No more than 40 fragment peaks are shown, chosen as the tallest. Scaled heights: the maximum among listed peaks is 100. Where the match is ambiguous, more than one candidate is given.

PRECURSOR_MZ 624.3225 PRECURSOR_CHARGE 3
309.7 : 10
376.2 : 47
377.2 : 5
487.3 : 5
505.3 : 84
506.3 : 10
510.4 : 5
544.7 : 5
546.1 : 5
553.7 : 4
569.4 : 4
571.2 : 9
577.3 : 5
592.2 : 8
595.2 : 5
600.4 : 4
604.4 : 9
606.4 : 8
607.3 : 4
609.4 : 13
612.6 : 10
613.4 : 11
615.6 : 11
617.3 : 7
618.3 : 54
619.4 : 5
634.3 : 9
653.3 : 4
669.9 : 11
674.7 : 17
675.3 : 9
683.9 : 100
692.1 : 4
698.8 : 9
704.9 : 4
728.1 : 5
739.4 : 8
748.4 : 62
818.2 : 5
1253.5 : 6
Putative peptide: VHPEPGTWDSFLEK(+229.16)
Posterior probability: 99%
Other candidates: none in contention
Modified residues: a TMT 6/10/11-plex tag on K14
Error: -0.4 ppm
Intensity explained: 63%
Protein match: Sulfotransferase 1A1 (SULT1A1, P50225)
Protein's organism: Homo sapiens
Neutral mass: 1869.946 Da
Assignments: 376.2 is y1 | 377.2 is y1 isotope | 487.3 is y2-H2O | 505.3 is y2 | 506.3 is y2 isotope | 510.4 is b9++ | 544.7 is b10-H2O++ | 553.7 is b10++ | 577.3 is y7++ | 600.4 is y3-H2O | 617.3 is b6 | 674.7 is b12-H2O++ | 683.9 is b12++ | 704.9 is y10++ | 739.4 is b13-H2O++ | 748.4 is b13++ | 1253.5 is b11

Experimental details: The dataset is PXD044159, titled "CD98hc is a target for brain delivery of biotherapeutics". Species of origin: Homo sapiens. Protease: trypsin. Instrument and fragmentation method: Orbitrap Fusion, CID. Fragment m/z values are accurate only to about 0.5.